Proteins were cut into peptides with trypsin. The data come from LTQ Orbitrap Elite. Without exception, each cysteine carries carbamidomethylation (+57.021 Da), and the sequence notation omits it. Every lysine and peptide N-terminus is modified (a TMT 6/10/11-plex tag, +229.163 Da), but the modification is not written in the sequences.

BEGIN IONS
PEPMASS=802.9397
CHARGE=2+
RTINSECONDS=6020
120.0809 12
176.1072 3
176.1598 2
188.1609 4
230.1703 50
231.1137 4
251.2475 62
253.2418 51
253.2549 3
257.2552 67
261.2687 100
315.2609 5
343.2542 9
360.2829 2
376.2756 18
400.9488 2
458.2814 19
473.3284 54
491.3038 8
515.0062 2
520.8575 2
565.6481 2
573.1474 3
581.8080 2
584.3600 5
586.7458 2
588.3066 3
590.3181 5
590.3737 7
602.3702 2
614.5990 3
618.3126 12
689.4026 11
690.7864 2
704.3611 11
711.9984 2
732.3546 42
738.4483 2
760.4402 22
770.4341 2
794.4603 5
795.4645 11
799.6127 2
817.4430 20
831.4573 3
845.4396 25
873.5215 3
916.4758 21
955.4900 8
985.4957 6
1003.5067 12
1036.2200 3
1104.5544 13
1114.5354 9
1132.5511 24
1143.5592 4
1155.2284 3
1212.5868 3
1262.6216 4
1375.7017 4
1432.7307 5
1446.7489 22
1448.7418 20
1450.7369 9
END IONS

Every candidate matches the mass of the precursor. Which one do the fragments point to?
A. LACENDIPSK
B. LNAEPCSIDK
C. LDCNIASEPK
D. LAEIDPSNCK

Best fit: C
Looking at matched b and y ions, we get 3 for A, 4 for B, 15 for C and 3 for D.

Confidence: 99%
Peak labels: 473.33 = y2; 230.17 = tag ion; 732.35 = b4; 845.44 = b5; 1132.55 = b8; 760.44 = y5; 916.48 = b6; 817.44 = a5; 458.28 = b2; 376.28 = y1; 1104.55 = a8; 1003.51 = b7; 618.31 = b3; 704.36 = a4; 689.40 = y4; 1114.54 = b8-H2O; 343.25 = b1; 985.50 = b7-H2O; 590.32 = a3; 315.26 = a1; 584.36 = y3-H2O; 1262.62 = y9; 873.52 = y6; 1212.59 = b9-NH3; 602.37 = y3